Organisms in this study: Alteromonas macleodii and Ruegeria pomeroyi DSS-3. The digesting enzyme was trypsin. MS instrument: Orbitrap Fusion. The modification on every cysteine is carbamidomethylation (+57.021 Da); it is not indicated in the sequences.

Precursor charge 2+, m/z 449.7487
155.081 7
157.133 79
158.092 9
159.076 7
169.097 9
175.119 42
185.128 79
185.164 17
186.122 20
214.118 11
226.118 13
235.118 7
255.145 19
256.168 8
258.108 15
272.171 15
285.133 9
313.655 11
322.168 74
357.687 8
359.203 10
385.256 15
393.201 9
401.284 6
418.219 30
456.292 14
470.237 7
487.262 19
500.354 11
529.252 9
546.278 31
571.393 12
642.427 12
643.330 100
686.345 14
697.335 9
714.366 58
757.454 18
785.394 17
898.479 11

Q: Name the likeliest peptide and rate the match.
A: ALAPQGWR - 99%

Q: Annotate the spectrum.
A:
  643.330 y5
  185.128 b2
  157.133 a2
  322.168 y5++
  714.366 y6
  175.119 y1
  546.278 y4
  418.219 y3
  226.118 internal-PQ
  313.655 y5-NH3++
  158.092 y1-NH3
  169.097 internal-AP
  529.252 y4-NH3
  697.335 y6-NH3
  357.687 y6++
  256.168 b3